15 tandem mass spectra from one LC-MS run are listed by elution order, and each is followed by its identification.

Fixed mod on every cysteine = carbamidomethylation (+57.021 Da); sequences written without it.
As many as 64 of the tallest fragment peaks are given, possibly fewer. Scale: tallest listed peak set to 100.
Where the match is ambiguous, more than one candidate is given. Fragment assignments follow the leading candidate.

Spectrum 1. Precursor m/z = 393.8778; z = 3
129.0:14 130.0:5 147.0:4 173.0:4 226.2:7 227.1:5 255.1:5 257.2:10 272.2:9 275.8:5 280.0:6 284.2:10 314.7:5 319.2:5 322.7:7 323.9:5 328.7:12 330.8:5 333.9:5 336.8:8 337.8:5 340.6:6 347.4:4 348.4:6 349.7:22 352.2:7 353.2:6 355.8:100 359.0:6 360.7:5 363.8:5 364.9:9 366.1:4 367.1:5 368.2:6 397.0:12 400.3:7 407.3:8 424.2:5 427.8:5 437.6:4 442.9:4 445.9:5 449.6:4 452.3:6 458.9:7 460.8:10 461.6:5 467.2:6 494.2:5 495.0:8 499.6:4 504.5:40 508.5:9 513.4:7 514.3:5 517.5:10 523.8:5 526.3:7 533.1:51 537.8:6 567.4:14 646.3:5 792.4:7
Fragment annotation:
- y1 +K, 147.0
- y3 +FL, 407.3
- y4 +C, 567.4
- y4++, 284.2
- y5++ +K, 348.4
- y6 +P, 792.4
- y6++, 397.0
- y8++ +SK, 504.5
- y8+++, 336.8
- y9++ +G, 533.1
- y9+++, 355.8
- b2 +DG, 173.0
- b9++, 517.5
- b9-H2O++, 508.5
- y7++ or b8++, 460.8
Sequence: DGSKPKCFLK [near certain]

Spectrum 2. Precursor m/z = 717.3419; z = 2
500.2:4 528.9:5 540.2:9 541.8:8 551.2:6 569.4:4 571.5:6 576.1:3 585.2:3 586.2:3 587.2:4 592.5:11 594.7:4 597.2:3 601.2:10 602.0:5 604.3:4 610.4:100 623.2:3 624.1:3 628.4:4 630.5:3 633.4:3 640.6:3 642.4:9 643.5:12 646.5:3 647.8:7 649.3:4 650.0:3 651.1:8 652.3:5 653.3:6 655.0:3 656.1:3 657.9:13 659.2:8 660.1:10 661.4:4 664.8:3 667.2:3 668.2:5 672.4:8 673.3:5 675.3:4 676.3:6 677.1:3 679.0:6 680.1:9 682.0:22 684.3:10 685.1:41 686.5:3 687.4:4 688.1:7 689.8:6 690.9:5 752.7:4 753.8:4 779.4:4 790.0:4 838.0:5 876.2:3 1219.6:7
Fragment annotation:
- y6, 623.2
- y7 +G, 680.1
- y8 +V, 779.4
- y12, 1219.6
- y12++, 610.4
- y13++ +V, 660.1
- b13++, 657.9
- y12-H2O++, 601.2
- y13-H2O++, 651.1
Sequence: DVPKSQVGGETDTT [very likely]

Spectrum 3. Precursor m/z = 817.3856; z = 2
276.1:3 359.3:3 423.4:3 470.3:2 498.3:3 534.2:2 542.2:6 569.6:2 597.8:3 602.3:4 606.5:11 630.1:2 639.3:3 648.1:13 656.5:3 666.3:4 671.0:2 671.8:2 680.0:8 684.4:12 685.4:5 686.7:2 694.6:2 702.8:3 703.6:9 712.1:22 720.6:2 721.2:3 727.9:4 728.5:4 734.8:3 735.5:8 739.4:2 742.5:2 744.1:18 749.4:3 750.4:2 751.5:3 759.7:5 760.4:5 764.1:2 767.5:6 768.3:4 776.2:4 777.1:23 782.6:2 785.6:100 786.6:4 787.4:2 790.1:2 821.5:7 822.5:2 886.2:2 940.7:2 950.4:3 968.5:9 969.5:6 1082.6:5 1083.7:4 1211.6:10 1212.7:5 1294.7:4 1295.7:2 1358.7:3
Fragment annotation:
- y2 +KE, 276.1
- y3 +M(ox), 423.4
- y5 +NE, 666.3
- y7 +HF, 950.4
- y11++, 703.6
- b4, 498.3
- b6 +GE, 684.4
- b7 +H, 821.5
- b8 +F, 968.5
- b9 +N, 1082.6
- b10 +E, 1211.6
- b10++, 606.5
- b11 +M(ox), 1358.7
- b11++, 680.0
- b12++ +K, 744.1
- a4, 470.3
- b6 isotope, 685.4
- b7 isotope, 822.5
- b8 isotope, 969.5
- b9 isotope, 1083.7
- b10 isotope, 1212.7
Sequence: DIIRGEHFNEM(ox)KE [near certain]

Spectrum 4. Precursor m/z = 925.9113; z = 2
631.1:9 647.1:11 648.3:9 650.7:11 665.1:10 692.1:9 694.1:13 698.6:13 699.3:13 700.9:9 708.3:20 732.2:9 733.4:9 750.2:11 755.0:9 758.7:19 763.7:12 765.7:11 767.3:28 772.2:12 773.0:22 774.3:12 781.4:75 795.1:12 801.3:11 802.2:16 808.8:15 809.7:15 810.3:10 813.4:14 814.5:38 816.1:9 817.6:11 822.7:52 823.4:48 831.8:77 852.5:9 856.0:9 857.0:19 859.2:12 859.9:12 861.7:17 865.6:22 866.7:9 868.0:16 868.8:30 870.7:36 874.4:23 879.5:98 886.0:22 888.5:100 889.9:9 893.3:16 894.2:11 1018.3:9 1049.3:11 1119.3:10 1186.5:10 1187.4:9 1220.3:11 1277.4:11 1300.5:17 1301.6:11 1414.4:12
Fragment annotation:
- y7, 732.2
- y10 +EST, 1049.3
- y11 +H, 1186.5
- y12 +N, 1300.5
- y15++ +FCK, 868.8
- b5, 665.1
- b6 +H, 802.2
- b8 +ES, 1018.3
- b9 +T, 1119.3
- b10 +T, 1220.3
- b11 +G, 1277.4
- b12 +H, 1414.4
- b13++ +F, 781.4
- b14++ +T, 831.8
- b15++ +I, 888.5
- b5-H2O, 647.1
- a6, 774.3
- y11 isotope, 1187.4
- y12 isotope, 1301.6
Sequence: DFCKNHESTTGHFTIG [near certain]

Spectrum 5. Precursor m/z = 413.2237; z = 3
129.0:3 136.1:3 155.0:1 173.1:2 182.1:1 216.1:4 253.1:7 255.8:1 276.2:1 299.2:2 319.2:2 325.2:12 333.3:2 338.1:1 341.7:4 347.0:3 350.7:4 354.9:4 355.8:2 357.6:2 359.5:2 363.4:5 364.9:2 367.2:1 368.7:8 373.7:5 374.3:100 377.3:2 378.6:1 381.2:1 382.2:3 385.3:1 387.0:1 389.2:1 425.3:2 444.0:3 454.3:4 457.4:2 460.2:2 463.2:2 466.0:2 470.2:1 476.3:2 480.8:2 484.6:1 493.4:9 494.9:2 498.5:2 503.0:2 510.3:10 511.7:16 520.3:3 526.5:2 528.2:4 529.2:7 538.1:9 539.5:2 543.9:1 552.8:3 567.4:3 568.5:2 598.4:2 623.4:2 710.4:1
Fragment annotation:
- y4, 510.3
- y8++, 493.4
- b2 +DH, 253.1
- b4 +FK, 528.2
- b6++ +SL, 364.9
- b3-H2O, 382.2
- immonium Y, 136.1
Sequence: DHFKSLISKY [near certain]

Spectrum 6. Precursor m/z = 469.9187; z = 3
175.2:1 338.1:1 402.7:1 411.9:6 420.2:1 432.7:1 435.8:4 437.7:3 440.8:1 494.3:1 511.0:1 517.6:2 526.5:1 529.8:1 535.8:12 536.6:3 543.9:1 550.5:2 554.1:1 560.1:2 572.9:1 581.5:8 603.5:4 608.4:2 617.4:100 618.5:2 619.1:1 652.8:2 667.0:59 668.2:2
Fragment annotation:
- y11++, 581.5
- b10++, 535.8
- b11++ +Y, 617.4
- b12++ +V, 667.0
Sequence: DMQAKLGRAVYVG [near certain]

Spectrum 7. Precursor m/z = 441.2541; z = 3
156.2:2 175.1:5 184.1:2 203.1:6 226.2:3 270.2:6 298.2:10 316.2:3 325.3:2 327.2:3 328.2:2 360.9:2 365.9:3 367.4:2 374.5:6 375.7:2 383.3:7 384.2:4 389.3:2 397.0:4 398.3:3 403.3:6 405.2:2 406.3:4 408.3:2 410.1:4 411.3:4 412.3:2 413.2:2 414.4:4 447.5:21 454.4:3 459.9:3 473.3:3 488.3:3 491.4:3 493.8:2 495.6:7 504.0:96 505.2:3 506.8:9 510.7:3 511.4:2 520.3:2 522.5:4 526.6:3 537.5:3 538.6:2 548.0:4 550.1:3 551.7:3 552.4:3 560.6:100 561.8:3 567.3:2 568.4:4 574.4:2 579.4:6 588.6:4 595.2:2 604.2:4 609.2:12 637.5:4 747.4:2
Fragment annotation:
- y7++, 447.5
- y8++ +I, 504.0
- y9++ +L, 560.6
- b2 +DS, 203.1
- b3-H2O, 298.2
Sequence: DSLIYRIKSVQ [near certain]

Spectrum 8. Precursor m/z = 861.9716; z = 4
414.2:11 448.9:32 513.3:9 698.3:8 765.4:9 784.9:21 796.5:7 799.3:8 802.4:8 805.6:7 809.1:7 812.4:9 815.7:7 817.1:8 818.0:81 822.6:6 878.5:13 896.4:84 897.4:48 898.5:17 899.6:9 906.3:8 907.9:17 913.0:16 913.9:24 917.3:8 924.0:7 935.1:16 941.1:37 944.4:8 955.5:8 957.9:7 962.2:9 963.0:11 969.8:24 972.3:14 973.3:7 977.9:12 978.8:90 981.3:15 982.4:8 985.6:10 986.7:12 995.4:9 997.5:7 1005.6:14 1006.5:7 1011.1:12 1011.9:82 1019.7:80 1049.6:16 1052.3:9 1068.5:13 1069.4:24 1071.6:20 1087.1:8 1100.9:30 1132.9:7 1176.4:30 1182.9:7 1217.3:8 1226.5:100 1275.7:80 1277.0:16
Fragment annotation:
- y6, 698.3
- y7 +T, 799.3
- y8 +P, 896.4
- y8++, 448.9
- y9 +V, 995.4
- y17++, 944.4
- y21+++, 817.1
- y29+++, 1087.1
- b4, 414.2
- b5 +V, 513.3
- b8 +IVS, 812.4
- b10 +NA, 997.5
- b21++, 1176.4
- b23++ +VV, 1275.7
- b17-H2O++, 962.2
- y8-H2O or y23+++, 878.5
- y8 isotope, 897.4
Sequence: DANLVIVSNAKNYRREPTVPLVVPTVNTDHL [very likely]

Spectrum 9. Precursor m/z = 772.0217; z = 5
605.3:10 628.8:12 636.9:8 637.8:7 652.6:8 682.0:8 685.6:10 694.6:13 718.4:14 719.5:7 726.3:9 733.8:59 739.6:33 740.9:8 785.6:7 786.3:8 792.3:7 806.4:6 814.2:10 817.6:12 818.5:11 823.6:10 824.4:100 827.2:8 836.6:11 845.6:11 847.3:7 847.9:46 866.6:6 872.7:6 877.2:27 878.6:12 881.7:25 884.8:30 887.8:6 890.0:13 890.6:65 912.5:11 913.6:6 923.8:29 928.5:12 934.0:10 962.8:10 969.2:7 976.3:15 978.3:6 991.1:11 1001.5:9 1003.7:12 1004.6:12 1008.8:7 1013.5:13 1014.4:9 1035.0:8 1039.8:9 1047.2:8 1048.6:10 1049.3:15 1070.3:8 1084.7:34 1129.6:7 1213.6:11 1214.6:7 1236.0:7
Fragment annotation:
- y5, 605.3
- y6 +L, 718.4
- y7 +V, 817.6
- y8 +W, 1003.7
- y10 +PL, 1213.6
- y23+++, 847.9
- y24+++ +Q, 890.6
- y27+++ +AYV, 1001.5
- b30+++, 1084.7
- y6 isotope, 719.5
- y10 isotope, 1214.6
Sequence: DPVSKKVTAYVQAPDGTRITCVKGAPLWVLKTVEE [very likely]

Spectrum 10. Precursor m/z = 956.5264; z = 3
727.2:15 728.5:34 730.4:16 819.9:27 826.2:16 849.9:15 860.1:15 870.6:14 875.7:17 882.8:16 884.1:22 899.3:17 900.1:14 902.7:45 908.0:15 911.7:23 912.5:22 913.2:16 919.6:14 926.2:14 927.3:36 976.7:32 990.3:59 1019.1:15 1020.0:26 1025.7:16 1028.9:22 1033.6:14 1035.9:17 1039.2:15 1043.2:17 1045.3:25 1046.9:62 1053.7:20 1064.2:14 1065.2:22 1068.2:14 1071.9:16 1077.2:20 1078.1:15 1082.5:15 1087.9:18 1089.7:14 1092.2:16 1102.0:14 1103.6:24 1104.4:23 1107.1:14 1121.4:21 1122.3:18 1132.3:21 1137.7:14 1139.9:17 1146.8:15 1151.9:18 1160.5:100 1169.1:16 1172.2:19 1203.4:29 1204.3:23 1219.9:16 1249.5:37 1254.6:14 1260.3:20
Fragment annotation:
- y23++, 1249.5
- b15++, 884.1
- b17++ +LV, 990.3
- b18++ +L, 1046.9
- b20++ +NI, 1160.5
- b22++ +SL, 1260.3
- b24+++ +GE, 902.7
Sequence: (ac)-AEKAQNPMKELRISKLVLNISLGESG [very likely]

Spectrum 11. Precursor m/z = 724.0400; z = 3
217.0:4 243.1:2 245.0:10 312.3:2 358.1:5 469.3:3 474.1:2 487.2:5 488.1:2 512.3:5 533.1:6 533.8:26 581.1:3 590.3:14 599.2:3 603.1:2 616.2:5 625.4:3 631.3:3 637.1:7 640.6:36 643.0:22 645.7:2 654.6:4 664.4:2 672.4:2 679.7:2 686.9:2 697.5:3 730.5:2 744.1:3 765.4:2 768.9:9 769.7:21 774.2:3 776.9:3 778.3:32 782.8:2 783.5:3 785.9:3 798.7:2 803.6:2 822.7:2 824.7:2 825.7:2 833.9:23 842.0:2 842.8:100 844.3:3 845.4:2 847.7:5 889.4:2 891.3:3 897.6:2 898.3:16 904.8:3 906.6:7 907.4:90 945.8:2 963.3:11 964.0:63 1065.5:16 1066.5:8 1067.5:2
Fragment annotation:
- y4, 512.3
- y5 +L, 625.4
- y9, 1065.5
- y10++ +I, 590.3
- y11++ +T, 640.6
- y13++ +QF, 778.3
- y14++ +E, 842.8
- y15++ +E, 907.4
- y16++ +L, 964.0
- y16+++, 643.0
- b2 +DE, 245.0
- b4 +LE, 487.2
- b5 +E, 616.2
- b6 +Q, 744.1
- b7 +F, 891.3
- y13-H2O++, 768.9
- y13-NH3++, 769.7
- a2, 217.0
- y14-NH3++ or y14-H2O++, 833.9
- y9 isotope, 1066.5
Sequence: DELEEQFTIPTELLHRVT [near certain]

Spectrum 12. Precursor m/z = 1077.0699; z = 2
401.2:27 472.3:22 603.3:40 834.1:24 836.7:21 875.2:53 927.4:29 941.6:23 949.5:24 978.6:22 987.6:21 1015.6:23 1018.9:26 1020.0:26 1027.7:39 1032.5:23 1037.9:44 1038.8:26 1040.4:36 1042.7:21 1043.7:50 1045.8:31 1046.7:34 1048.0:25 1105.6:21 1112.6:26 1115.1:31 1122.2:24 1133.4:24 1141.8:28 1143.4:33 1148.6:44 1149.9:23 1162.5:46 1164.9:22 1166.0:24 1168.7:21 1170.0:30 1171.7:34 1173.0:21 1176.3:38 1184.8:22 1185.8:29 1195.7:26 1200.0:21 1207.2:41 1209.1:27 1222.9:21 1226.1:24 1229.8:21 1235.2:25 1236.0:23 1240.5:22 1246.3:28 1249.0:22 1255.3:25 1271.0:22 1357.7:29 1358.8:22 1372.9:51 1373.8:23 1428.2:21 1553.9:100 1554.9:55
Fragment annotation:
- y8, 941.6
- y12, 1357.7
- y14 +PV, 1553.9
- b3 +(ac)-MNI, 401.2
- b4 +A, 472.3
- y12 isotope, 1358.8
- y14 isotope, 1554.9
Sequence: (ac)-MNIAQPVSSEIKSVKFGIY [very likely]

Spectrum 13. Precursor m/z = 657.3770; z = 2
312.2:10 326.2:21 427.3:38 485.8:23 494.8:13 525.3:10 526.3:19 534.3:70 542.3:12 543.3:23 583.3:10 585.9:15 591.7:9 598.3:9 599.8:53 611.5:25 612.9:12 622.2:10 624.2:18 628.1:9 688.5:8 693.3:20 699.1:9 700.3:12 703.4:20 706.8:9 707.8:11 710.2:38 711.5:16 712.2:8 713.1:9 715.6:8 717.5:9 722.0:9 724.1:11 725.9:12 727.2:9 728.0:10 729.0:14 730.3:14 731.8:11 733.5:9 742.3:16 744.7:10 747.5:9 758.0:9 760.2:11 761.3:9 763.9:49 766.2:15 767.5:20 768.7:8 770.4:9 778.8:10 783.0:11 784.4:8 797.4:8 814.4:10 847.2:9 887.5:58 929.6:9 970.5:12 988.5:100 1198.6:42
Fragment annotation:
- y3 +PIP, 326.2
- y4 +T, 427.3
- y8, 929.6
- b8, 887.5
- b9 +T, 988.5
- b11 +PI, 1198.6
- b11++, 599.8
- b9-H2O, 970.5
Sequence: (ac)-ATAVFKNITPIP [very likely]

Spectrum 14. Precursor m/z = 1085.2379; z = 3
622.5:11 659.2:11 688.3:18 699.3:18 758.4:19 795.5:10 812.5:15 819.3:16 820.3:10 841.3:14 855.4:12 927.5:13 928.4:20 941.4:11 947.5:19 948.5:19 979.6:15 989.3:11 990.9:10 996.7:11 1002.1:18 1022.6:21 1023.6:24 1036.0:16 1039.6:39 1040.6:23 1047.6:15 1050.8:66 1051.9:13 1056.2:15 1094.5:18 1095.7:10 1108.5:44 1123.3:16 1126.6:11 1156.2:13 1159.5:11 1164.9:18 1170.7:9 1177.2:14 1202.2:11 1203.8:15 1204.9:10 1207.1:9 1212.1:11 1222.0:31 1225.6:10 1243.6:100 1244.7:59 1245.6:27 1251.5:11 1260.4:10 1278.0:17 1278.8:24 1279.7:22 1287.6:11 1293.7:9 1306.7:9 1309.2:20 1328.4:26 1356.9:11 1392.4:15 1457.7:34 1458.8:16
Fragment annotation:
- y7, 855.4
- y10 +PYK, 1243.6
- y12 +TI, 1457.7
- y18++, 1002.1
- y20++ +PD, 1108.5
- y21++ +L, 1164.9
- y22++ +N, 1222.0
- y23++ +L, 1278.0
- b6, 699.3
- b7 +L, 812.5
- b9 +NL, 1039.6
- b11 +PD, 1251.5
- y10-H2O, 1225.6
- y17++ or y25+++, 928.4
- b9 isotope, 1040.6
- y10 isotope, 1244.7
- y12 isotope, 1458.8
Sequence: DEVQKVLNLPDFGGANVTIPYKLSVMKFM [very likely]

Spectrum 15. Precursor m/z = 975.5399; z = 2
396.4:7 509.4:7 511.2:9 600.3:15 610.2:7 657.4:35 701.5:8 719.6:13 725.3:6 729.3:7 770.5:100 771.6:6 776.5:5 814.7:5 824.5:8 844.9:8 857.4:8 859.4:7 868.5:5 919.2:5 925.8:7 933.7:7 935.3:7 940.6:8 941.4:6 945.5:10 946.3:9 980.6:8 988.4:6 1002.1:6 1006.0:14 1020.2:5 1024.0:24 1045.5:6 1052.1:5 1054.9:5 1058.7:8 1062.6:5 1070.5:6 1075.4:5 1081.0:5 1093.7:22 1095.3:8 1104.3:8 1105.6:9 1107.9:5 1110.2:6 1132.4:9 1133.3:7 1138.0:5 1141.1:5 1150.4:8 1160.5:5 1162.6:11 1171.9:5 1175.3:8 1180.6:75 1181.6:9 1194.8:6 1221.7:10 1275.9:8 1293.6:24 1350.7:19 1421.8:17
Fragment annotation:
- y6, 657.4
- y7 +L, 770.5
- y9 +PI, 980.6
- y10 +L, 1093.7
- y11 +Q, 1221.7
- y13 +AE, 1421.8
- y16++ +QSV, 868.5
- b7, 729.3
- b8 +Q, 857.4
- b11 +LPI, 1180.6
- b12 +L, 1293.6
- b5-H2O, 511.2
- b11-H2O, 1162.6
- b6 or y5, 600.3
- b13 or y12, 1350.7
- y7 isotope, 771.6
- b11 isotope, 1181.6
Sequence: DVQSVAEQLPILGPKIGW [near certain]

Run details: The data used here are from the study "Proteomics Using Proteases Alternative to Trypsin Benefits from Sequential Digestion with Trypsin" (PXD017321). The sample comes from Schizosaccharomyces pombe OY26. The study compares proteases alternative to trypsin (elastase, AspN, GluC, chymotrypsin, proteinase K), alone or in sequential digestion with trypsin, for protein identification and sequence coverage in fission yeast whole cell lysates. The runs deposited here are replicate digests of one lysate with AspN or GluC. The sample: strain: oy26; material: whole cell lysate; extract: in-gel digest with AspN. Peptides were generated by digestion with Asp-N. Precursors were fragmented using CID; instrument: LTQ Orbitrap Elite. Fragments were measured at unit resolution, so match them within 0.5 m/z.